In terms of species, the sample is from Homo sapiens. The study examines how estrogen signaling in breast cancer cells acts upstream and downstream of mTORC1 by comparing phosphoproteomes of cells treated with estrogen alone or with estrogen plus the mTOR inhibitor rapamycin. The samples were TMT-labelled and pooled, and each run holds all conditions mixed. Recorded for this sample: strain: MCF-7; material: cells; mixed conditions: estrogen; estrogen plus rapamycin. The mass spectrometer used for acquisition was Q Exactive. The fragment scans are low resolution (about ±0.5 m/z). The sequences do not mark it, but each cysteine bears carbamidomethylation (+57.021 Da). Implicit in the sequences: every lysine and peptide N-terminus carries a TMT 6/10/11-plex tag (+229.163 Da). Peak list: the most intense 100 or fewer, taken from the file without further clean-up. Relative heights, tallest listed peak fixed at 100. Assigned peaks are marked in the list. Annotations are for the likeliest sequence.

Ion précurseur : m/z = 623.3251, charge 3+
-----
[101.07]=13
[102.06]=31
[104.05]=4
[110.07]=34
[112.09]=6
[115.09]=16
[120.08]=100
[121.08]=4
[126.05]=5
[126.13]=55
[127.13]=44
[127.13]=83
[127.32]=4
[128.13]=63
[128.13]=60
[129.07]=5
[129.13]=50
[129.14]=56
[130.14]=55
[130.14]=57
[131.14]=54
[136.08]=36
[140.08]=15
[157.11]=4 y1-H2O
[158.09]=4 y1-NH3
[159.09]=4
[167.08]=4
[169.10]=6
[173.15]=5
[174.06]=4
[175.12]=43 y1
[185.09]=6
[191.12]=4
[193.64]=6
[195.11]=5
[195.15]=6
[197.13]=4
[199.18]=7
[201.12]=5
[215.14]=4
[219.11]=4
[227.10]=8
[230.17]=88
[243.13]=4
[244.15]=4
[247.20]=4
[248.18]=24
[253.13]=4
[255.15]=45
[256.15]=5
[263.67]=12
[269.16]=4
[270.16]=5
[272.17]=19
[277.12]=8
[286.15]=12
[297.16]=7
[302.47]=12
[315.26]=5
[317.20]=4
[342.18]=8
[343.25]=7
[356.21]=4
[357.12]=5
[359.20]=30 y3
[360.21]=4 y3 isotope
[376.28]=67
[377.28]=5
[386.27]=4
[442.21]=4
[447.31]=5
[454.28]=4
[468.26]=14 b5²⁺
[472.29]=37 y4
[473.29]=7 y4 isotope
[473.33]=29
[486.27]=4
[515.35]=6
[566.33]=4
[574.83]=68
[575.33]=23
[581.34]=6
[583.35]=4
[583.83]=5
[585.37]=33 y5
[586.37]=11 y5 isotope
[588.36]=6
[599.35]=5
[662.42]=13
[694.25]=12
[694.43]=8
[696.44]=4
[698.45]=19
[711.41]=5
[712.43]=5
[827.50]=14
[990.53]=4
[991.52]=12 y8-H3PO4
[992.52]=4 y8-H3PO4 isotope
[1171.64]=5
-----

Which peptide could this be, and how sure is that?
S[+79.9663]ILRRT[+79.9663]S[+79.9663]LILAR
ID confidence: probable